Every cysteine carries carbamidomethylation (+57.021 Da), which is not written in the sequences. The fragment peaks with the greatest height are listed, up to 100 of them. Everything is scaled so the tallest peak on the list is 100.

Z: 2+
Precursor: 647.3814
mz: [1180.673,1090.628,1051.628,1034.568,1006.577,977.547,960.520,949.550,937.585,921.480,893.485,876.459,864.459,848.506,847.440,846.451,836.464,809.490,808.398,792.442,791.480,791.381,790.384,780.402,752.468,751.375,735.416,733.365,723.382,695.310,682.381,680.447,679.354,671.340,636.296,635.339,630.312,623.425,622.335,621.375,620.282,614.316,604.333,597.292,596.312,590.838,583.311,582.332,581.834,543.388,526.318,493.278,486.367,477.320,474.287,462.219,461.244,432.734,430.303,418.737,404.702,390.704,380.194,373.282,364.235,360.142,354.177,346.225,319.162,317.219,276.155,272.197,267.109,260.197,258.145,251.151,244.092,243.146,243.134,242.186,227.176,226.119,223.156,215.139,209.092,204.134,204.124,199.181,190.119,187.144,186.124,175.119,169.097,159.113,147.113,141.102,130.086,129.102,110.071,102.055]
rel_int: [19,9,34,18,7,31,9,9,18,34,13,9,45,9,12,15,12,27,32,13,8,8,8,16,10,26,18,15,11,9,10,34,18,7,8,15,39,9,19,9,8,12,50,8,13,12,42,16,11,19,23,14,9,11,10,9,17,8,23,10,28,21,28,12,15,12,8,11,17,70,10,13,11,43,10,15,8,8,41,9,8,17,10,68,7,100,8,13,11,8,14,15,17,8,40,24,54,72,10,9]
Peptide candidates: {"IEHLKNIIN(+0.98)AK": 0.85, "IEHLKN(+0.98)IINAK": 0.15}
Molecular formula: C58H100N16O17; Theoretical neutral mass: 1292.7452 Da; Error: +2.3 ppm; Neutral mass: 1292.748 Da; Stretches of unproven order: I8-A10
Peak assignments, taking the likeliest candidate:
m/z 102.055: immonium E
m/z 110.071: immonium H
m/z 129.102: y1-H2O
m/z 130.086: y1-NH3
m/z 147.113: y1
m/z 215.139: a2
m/z 243.134: b2
m/z 380.194: b3
m/z 493.278: b4
m/z 526.318: y9 2+
m/z 581.834: y10-H2O 2+
m/z 582.332: y10-NH3 2+
m/z 590.838: y10 2+
m/z 621.375: b5
m/z 735.416: b6
m/z 848.506: b7
m/z 1051.628: y9
m/z 1180.673: y10

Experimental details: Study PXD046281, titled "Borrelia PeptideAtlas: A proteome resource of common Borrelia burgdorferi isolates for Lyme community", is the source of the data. The specimen is from Borreliella burgdorferi. Recorded for this sample: run type: fraction series; strain: B31-5A4; extract: total proteome, high pH reversed-phase fractionation; fraction: fraction 1.